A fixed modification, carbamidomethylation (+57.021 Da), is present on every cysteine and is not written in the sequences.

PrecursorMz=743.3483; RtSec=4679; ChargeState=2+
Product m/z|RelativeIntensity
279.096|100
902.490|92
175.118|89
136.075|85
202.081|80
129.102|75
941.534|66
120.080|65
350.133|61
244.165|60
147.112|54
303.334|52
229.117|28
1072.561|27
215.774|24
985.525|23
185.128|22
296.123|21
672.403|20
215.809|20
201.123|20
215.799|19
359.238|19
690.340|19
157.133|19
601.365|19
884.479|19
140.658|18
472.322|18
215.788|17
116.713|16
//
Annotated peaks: 175.12 -> y1 +R | 359.24 -> y3 +LA | 472.32 -> y4 +L | 601.37 -> y5 +E | 672.40 -> y6 +A | 902.49 -> y8 +TE | 279.10 -> b2 +YD | 350.13 -> b3 +A | 884.48 -> y8-H2O | 985.53 -> y9-CH4SO | 1072.56 -> y10-CH4SO | 157.13 -> int LA-CO | 185.13 -> int LA | 136.08 -> immonium Y
Proposed sequence: YDASM(ox)TEAELLAR, 0.99
Monoisotopic mass: 1484.6817 Da
Error: +0.2 ppm
Cleavages seen: 8 of 12

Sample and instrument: The digest was prepared with trypsin. Data acquired on Q Exactive HF.